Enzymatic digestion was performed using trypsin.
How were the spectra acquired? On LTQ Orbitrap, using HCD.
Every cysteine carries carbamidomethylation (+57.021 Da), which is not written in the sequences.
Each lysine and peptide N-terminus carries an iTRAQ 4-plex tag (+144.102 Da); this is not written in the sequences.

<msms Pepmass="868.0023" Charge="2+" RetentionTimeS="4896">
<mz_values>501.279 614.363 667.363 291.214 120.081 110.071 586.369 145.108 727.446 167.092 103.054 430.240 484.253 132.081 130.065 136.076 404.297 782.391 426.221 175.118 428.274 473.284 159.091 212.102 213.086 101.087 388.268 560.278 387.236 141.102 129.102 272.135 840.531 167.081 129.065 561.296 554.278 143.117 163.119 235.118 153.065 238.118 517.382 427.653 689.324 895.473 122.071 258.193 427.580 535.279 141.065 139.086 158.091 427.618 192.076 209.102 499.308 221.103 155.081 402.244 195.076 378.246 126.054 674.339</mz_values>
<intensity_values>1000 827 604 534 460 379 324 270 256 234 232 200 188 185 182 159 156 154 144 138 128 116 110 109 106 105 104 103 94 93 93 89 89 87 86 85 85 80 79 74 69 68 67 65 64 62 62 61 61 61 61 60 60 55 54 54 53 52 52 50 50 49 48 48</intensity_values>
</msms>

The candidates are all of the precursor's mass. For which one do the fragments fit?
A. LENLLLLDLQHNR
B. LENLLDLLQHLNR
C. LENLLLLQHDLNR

A
In terms of matched b and y ions, the counts are 12 for A, 8 for B and 10 for C.

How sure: 99%
Fragment ions:
175.118 y1 +R
426.221 y3 +HN
554.278 y4 +Q
667.363 y5 +L
782.391 y6 +D
895.473 y7 +L
258.193 b1 +L
387.236 b2 +E
501.279 b3 +N
614.363 b4 +L
727.446 b5 +L
840.531 b6 +L
158.091 y1-NH3
272.135 y2-NH3
484.253 b3-NH3
473.284 a3
586.369 a4
110.071 imm. H
145.108 intact tag